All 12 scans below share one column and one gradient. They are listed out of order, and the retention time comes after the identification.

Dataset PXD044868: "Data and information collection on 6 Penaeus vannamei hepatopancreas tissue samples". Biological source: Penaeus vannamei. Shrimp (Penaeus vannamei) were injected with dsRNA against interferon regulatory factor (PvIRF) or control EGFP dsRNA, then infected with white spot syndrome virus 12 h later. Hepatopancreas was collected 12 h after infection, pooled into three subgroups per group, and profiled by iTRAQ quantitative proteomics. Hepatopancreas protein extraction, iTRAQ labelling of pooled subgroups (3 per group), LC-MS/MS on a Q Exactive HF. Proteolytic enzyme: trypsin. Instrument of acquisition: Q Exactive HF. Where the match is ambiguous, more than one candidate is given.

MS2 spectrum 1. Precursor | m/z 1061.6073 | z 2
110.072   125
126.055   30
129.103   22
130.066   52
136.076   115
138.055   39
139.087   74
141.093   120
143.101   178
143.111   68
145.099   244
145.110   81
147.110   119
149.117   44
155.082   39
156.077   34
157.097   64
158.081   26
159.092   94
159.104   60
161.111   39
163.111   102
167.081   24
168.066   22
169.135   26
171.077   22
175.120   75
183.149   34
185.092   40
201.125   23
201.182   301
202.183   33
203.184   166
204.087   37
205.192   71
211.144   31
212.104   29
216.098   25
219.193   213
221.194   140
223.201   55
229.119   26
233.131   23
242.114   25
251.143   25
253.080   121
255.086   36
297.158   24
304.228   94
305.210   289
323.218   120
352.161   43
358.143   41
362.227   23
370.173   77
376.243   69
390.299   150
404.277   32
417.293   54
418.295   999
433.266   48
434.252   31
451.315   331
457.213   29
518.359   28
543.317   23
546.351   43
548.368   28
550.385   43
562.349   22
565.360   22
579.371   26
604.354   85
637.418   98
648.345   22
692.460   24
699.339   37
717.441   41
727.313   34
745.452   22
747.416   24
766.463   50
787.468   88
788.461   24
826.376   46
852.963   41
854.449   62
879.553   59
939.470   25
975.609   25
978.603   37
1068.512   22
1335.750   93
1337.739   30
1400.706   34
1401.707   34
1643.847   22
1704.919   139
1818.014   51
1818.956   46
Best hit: (itraq8)-LPGSQPMEVLESVK(itraq8) [99%]
Fragment ions: 418.295 = b_1; 451.315 = y_1; 390.299 = a_1; 1704.919 = y_13; 637.418 = y_3; 1335.750 = y_9; 787.468 = b_5; 370.173 = int PGSQ; 879.553 = y_5; 766.463 = y_4; 550.385 = y_2; 358.143 = int PME; 852.963 = y_13^2; 699.339 = int PMEVLE; 978.603 = y_6; 457.213 = int PMEV; 242.114 = int PGS
Recorded at 49.9 min

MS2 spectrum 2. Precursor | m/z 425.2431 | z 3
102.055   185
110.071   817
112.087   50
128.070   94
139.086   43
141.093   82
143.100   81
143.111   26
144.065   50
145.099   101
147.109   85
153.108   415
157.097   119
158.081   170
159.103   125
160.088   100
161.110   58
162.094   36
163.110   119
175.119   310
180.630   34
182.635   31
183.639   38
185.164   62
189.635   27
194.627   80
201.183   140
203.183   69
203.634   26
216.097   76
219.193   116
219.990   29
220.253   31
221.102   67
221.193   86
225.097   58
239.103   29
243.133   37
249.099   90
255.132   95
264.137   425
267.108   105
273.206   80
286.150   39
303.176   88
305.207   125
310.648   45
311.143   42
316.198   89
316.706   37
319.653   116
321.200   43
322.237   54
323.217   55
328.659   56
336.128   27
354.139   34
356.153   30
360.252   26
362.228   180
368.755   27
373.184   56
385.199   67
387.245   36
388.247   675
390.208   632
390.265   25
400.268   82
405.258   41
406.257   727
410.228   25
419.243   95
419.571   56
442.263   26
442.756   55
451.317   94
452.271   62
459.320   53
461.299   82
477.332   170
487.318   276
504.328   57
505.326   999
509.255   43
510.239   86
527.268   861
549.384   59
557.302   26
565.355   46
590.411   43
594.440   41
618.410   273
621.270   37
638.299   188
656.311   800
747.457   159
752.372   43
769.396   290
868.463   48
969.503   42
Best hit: (itraq8)-TVIEHSQR [99%]
Fragment ions: 505.326 = b_2; 527.268 = y_4; 110.071 = imm. H; 656.311 = y_5; 406.257 = b_1; 390.208 = y_3; 264.137 = y_4^2; 175.119 = y_1; 769.396 = y_6; 487.318 = b_2-18; 618.410 = b_3; 638.299 = y_5-18; 102.055 = imm. E; 477.332 = a_2; 747.457 = b_4; 319.653 = y_5-18^2; 267.108 = int EH; 419.243 = precursor-18^3; 255.132 = y_4-18^2; 249.099 = int EH-18; 303.176 = y_2; 510.239 = y_4-17; 216.097 = int SQ; 385.199 = y_6^2; 225.097 = int HS; 373.184 = y_3-17; 419.571 = precursor-17^3; 328.659 = y_5^2; 442.756 = b_5^2; 112.087 = imm. R-17; 868.463 = y_7; 590.411 = a_3; 509.255 = y_4-18; 752.372 = y_6-17; 286.150 = y_2-17; 243.133 = int IE; 354.139 = int EHS; 336.128 = int EHS-18
Recorded at 16.6 min

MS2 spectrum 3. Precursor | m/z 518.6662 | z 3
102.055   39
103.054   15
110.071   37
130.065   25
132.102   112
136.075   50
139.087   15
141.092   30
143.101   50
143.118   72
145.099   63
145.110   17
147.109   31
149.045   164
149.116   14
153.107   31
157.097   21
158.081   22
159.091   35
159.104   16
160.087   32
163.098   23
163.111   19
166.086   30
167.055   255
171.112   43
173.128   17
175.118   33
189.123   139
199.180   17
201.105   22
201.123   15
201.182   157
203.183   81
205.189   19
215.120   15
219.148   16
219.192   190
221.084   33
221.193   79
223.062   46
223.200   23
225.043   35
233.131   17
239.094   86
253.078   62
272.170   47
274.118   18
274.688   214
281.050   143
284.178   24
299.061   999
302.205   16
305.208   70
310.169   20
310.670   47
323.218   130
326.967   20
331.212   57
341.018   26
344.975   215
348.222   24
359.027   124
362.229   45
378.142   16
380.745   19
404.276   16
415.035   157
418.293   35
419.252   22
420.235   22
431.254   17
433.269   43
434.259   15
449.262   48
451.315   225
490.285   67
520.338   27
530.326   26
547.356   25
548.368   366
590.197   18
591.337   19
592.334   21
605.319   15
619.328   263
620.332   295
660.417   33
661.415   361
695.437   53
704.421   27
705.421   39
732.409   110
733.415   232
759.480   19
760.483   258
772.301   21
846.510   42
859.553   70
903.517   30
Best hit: (itraq8)-GSVLVVFPK(itraq8) [99%]
Fragment ions: 548.368 = y_2; 661.415 = b_4; 760.483 = b_5; 451.315 = y_1; 274.688 = y_2^2; 859.553 = b_6; 305.208 = intact tag; 695.437 = y_3; 449.262 = b_2; 362.229 = b_1; 520.338 = a_3; 530.326 = b_3-18; 348.222 = y_3^2; 431.254 = b_2-18
Recorded at 45.2 min

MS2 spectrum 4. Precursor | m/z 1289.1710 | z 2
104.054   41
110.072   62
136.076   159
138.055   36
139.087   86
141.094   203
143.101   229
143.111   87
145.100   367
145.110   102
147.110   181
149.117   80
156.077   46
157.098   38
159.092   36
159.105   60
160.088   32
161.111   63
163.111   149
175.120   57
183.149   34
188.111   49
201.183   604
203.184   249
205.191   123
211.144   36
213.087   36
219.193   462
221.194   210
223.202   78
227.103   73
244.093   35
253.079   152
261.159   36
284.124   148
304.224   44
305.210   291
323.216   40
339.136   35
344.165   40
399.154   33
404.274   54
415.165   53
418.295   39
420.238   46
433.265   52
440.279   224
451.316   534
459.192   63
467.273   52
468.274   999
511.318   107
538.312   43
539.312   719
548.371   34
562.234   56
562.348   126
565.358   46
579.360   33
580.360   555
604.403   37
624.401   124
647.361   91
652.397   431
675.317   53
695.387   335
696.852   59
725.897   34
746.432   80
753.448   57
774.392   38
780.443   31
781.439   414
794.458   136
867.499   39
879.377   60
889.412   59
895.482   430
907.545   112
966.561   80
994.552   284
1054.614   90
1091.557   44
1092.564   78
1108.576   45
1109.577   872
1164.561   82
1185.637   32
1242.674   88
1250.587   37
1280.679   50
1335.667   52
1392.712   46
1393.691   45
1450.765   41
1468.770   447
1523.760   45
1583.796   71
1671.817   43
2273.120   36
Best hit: (itraq8)-YALENVDPEGMFLVDEK(itraq8) [99%]
Fragment ions: 468.274 = b_1; 1109.577 = b_7; 539.312 = b_2; 580.360 = y_2; 451.316 = y_1; 1468.770 = y_10; 652.397 = b_3; 895.482 = b_5; 781.439 = b_4; 695.387 = y_3; 994.552 = b_6; 440.279 = a_1; 136.076 = imm. Y; 284.124 = int PEG; 794.458 = y_4; 562.348 = y_2-18; 624.401 = a_3; 907.545 = y_5; 511.318 = a_2; 1054.614 = y_6; 1242.674 = y_8; 966.561 = a_6; 1092.564 = b_7-17; 227.103 = int PE; 1583.796 = y_11; 753.448 = a_4; 562.234 = int PEGMF; 675.317 = int PEGMFL; 415.165 = int PEGM; 1335.667 = b_9; 1280.679 = precursor-17^2; 1392.712 = b_10; 1523.760 = b_11; 1091.557 = b_7-18; 104.054 = imm. M; 1450.765 = y_10-18; 213.087 = int DP; 261.159 = int FL; 244.093 = int EN; 1185.637 = y_7
Recorded at 53.6 min

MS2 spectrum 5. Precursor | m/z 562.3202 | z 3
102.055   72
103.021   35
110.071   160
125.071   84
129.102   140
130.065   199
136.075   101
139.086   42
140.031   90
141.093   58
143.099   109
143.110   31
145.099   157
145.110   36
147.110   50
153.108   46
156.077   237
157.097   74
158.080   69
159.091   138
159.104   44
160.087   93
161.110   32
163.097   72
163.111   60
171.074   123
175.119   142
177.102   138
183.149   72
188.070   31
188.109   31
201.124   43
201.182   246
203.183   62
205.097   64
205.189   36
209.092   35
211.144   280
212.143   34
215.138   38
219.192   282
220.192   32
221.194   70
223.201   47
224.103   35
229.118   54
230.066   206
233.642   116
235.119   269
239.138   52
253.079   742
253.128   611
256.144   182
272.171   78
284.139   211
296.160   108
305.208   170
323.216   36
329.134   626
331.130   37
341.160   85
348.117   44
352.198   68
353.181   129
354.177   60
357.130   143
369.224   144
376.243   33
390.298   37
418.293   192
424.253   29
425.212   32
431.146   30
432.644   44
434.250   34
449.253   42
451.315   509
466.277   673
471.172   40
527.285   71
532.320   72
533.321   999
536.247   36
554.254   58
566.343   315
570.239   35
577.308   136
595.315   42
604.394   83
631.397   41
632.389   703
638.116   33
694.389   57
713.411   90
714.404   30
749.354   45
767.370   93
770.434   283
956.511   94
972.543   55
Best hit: (itraq8)-IDVPWGFDK(itraq8) [99%]
Fragment ions: 533.321 = b_2; 632.389 = b_3; 451.315 = y_1; 566.343 = y_2; 770.434 = y_4; 418.293 = b_1; 159.091 = imm. W; 956.511 = y_5; 713.411 = y_3; 341.160 = int PWG; 604.394 = a_3; 527.285 = y_6^2; 972.543 = b_6; 390.298 = a_1
Recorded at 49.2 min

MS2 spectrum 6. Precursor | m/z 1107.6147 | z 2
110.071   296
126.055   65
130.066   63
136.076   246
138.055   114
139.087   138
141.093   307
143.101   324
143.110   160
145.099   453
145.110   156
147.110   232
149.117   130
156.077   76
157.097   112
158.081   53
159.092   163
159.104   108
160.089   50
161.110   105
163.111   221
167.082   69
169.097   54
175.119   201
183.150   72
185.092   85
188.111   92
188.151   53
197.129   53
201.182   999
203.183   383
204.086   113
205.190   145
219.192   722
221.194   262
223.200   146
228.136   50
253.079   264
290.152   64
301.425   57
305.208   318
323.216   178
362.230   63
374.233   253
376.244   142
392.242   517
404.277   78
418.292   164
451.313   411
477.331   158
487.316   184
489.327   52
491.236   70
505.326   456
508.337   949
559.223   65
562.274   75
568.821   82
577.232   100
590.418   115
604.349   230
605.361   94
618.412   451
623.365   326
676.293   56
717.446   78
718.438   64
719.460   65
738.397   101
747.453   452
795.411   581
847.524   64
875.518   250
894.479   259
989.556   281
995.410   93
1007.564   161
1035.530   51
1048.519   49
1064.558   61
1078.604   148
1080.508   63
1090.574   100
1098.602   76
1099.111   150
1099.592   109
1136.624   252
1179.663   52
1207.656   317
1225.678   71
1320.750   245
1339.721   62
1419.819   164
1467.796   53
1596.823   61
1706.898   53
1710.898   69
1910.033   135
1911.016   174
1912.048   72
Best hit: (itraq8)-SLLEQNFALVGDDGK(itraq8) [99%]
Fragment ions: 508.337 = y_2; 795.411 = y_5; 392.242 = b_1; 505.326 = b_2; 747.453 = b_4; 618.412 = b_3; 451.313 = y_1; 623.365 = y_3; 1207.656 = b_8; 989.556 = b_6; 894.479 = y_6; 1136.624 = b_7; 875.518 = b_5; 1320.750 = b_9; 487.316 = b_2-18; 1419.819 = b_10; 1007.564 = y_7; 477.331 = a_2; 1099.111 = precursor-17^2; 1078.604 = y_8; 590.418 = a_3; 157.097 = int VG; 738.397 = y_4; 605.361 = y_3-18; 1098.602 = precursor-18^2; 1225.678 = y_9; 719.460 = a_4; 1339.721 = y_10; 1596.823 = y_12; 1706.898 = b_13; 1467.796 = y_11; 1179.663 = a_8
Recorded at 48.4 min

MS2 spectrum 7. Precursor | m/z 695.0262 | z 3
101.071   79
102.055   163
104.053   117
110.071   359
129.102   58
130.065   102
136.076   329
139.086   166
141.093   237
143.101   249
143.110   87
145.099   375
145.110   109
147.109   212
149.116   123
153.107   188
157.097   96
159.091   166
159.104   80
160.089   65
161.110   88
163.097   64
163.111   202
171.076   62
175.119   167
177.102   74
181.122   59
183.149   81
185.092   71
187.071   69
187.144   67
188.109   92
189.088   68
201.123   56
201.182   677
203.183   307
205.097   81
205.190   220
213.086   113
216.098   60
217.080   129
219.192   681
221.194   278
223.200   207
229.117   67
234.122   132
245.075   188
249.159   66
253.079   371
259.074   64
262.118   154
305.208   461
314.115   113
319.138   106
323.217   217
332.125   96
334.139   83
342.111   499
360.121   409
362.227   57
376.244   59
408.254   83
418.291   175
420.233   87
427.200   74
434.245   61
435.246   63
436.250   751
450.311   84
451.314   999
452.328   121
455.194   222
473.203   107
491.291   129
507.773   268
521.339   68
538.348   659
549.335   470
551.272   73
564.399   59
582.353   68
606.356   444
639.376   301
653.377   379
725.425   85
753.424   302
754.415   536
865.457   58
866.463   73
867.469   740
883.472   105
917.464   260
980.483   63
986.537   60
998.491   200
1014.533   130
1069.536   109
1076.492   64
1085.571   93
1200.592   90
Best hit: (itraq8)-MIGFNFADETDSK(itraq8) [99%]
Fragment ions: 451.314 = y_1; 436.250 = b_1; 867.469 = b_5; 538.348 = y_2; 754.415 = y_4; 549.335 = b_2; 606.356 = b_3; 653.377 = y_3; 753.424 = b_4; 998.491 = y_6; 102.055 = imm. E; 1014.533 = b_6; 104.053 = imm. M; 1069.536 = y_7; 319.138 = int GFN; 883.472 = y_5; 1085.571 = b_7; 1200.592 = b_8; 725.425 = a_4; 334.139 = int FAD; 408.254 = a_1; 521.339 = a_2; 980.483 = y_6-18; 986.537 = a_6; 865.457 = y_5-18
Recorded at 47.5 min

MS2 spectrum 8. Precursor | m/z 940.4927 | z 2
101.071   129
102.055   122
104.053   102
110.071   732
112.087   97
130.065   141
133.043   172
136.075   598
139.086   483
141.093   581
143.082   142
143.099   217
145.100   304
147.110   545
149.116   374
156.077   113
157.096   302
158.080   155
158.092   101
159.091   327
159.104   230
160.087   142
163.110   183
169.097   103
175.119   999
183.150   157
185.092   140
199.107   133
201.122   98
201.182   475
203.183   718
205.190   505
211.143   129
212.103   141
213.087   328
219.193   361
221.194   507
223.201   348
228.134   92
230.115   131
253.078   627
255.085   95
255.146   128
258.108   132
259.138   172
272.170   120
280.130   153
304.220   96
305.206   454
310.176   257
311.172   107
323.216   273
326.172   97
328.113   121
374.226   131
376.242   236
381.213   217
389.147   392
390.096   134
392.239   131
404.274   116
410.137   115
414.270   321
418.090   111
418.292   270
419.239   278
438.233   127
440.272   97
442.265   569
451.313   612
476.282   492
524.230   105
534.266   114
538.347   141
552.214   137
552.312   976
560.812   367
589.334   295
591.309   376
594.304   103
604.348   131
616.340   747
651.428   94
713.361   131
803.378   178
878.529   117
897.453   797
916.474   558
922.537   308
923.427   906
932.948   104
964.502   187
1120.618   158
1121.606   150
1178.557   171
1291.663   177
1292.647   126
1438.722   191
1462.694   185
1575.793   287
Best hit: (itraq8)-HFIFDLPDDTLSR [99%]
Fragment ions: 175.119 = y_1; 110.071 = imm. H; 442.265 = b_1; 916.474 = y_8; 476.282 = y_4; 591.309 = y_5; 414.270 = a_1; 589.334 = b_2; 1438.722 = y_12; 964.502 = b_5; 803.378 = y_7; 1291.663 = y_11; 1178.557 = y_10; 158.092 = y_1-17; 112.087 = imm. R-17
Recorded at 49.5 min

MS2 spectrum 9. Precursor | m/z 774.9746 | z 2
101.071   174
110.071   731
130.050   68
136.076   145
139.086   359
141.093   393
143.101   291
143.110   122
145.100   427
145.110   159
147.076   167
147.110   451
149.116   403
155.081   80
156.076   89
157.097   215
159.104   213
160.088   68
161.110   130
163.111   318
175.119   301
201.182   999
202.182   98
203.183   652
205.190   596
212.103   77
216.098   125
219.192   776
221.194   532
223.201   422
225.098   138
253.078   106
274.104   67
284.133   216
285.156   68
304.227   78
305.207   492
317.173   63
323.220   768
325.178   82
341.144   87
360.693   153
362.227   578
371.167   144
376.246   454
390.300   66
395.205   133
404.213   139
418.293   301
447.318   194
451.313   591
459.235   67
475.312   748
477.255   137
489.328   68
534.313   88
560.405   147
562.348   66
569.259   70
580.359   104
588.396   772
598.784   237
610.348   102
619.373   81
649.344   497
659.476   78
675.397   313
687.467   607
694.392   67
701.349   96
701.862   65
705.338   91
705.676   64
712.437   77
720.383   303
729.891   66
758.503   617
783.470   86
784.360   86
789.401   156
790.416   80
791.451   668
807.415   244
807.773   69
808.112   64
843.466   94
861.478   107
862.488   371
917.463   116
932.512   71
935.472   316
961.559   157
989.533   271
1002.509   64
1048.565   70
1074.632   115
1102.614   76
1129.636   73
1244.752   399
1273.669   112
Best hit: (itraq8)-GLLVAPNEK(itraq8) [90%]
Fragment ions: 588.396 = b_3; 475.312 = b_2; 791.451 = y_4; 758.503 = b_5; 687.467 = b_4; 451.313 = y_1; 362.227 = b_1; 305.207 = intact tag; 862.488 = y_5; 447.318 = a_2; 961.559 = y_6; 560.405 = a_3; 1074.632 = y_7; 580.359 = y_2; 341.144 = int PNE; 694.392 = y_3; 562.348 = y_2-18
Recorded at 34.5 min

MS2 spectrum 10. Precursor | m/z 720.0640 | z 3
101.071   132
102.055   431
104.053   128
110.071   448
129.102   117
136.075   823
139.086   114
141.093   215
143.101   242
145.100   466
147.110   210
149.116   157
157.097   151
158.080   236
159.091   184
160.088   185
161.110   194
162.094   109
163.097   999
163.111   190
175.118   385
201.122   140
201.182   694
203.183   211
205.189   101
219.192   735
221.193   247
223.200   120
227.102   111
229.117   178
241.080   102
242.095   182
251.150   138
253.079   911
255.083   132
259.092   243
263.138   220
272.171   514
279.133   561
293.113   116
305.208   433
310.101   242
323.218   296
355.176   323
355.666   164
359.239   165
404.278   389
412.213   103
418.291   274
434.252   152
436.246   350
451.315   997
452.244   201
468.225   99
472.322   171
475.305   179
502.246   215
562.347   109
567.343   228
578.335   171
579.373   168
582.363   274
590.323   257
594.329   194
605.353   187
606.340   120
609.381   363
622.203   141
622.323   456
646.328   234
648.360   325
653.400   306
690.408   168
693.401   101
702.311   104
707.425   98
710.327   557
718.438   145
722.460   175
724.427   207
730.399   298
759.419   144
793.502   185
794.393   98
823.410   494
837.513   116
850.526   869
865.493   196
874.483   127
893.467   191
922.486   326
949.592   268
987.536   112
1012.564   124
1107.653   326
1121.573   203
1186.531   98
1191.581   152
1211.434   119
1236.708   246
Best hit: (itraq8)-M(ox)EEIVEGTVGALHILAR [99%]
Fragment ions: 850.526 = y_8; 710.327 = b_3; 823.410 = b_4; 110.071 = imm. H; 102.055 = imm. E; 175.118 = y_1; 609.381 = y_5; 922.486 = b_5; 1107.653 = y_11; 949.592 = y_9; 1236.708 = y_12; 646.328 = b_3-64; 452.244 = b_1; 793.502 = y_7; 475.305 = y_9^2; 722.460 = y_6; 472.322 = y_4; 359.239 = y_3; 1191.581 = b_8-18; 759.419 = b_4-64; 104.053 = imm. M
Recorded at 54.1 min

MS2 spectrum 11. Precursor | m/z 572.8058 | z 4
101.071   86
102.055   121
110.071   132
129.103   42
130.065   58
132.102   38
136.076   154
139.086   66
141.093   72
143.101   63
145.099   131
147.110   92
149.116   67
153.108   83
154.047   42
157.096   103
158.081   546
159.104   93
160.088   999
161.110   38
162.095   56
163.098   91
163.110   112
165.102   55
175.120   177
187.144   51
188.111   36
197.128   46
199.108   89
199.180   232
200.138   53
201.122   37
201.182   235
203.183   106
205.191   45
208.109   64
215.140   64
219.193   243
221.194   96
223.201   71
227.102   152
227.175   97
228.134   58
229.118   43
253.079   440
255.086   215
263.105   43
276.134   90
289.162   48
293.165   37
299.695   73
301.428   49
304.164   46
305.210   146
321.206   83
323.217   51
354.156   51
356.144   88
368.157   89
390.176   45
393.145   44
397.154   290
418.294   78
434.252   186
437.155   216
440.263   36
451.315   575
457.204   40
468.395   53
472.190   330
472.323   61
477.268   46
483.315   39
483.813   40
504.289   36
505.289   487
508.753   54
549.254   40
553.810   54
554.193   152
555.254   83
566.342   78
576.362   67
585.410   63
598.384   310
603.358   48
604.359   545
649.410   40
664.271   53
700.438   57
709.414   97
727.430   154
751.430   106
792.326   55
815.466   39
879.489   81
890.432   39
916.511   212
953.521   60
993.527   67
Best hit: (itraq8)-EAVFQNLDNPEEFK(itraq8) [99%]
Fragment ions: 451.315 = y_1; 604.359 = b_3; 505.289 = b_2; 598.384 = y_2; 434.252 = b_1; 727.430 = y_3; 305.210 = intact tag; 102.055 = imm. E; 751.430 = b_4; 709.414 = y_3-18; 356.144 = int PEE; 101.071 = imm. Q; 879.489 = b_5; 299.695 = y_2^2; 576.362 = a_3; 993.527 = b_6; 953.521 = y_5; 477.268 = y_5^2; 390.176 = int FQN; 457.204 = int NLDN
Recorded at 48.1 min

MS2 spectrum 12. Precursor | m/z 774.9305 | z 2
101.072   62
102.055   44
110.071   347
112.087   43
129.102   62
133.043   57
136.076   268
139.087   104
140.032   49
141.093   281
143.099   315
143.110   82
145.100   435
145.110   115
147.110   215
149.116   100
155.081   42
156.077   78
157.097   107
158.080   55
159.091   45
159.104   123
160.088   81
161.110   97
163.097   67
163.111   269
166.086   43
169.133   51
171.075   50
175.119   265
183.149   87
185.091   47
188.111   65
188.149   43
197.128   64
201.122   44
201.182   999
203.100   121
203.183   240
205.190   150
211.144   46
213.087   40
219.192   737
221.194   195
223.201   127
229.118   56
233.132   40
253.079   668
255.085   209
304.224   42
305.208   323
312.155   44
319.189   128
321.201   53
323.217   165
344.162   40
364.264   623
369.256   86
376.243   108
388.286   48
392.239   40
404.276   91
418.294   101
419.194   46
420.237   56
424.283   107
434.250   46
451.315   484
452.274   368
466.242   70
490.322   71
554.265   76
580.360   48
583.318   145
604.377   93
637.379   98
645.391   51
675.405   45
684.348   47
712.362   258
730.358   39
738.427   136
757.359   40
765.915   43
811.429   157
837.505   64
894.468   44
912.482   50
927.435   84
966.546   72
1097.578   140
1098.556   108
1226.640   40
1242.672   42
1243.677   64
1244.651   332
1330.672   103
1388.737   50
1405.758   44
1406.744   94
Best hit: (itraq8)-FMEVTGEK(itraq8) [99%]
Fragment ions: 451.315 = y_1; 452.274 = b_1; 712.362 = b_3; 811.429 = b_4; 583.318 = b_2; 1097.578 = y_7; 738.427 = y_4; 1098.556 = b_7; 424.283 = a_1; 637.379 = y_3; 966.546 = y_6; 837.505 = y_5; 912.482 = b_5; 580.360 = y_2; 102.055 = imm. E; 894.468 = b_5-18; 765.915 = precursor-18^2
Recorded at 38.8 min